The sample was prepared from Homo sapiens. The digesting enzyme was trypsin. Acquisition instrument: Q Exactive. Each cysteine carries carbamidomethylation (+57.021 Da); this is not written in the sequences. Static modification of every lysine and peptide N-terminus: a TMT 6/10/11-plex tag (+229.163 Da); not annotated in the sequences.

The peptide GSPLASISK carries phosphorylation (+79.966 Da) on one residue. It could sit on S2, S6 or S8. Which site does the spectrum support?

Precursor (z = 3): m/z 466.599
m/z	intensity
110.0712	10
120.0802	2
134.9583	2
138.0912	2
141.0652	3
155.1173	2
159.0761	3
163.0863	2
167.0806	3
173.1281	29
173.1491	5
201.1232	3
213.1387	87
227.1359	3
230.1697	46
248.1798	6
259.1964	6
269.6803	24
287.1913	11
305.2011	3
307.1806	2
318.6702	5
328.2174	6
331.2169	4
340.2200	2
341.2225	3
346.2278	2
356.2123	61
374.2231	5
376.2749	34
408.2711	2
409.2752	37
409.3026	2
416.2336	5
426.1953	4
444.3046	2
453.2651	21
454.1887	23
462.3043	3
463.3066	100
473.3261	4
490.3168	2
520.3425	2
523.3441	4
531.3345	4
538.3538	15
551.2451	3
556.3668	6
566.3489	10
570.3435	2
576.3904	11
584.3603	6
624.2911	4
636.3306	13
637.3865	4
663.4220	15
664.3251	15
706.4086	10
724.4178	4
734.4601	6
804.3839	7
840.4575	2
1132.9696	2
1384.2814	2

The modified site is S2, giving GS(+79.97)PLASISK. Agreement with b2 at 454.1887, y4 at 663.4220 and b4 at 664.3251 is found for S2 but not for S6. Placement on S2 fits b2 at 454.1887, y2 at 463.3066 and b4 at 664.3251; placement on S8 does not.

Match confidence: high
Peak identities:
376.2749,y1
463.3066,y2
576.3904,y3
663.4220,y4
734.4601,y5
287.1913,b1
454.1887,b2
551.2451,b3
664.3251,b4
356.2123,b2-H3PO4
453.2651,b3-H3PO4
566.3489,b4-H3PO4
637.3865,b5-H3PO4
724.4178,b6-H3PO4
804.3839,b6-H2O
259.1964,a1
426.1953,a2
636.3306,a4
141.0652,int. AS-H2O
159.0761,int. AS
173.1281,int. SI-CO
201.1232,int. SI
230.1697,intact tag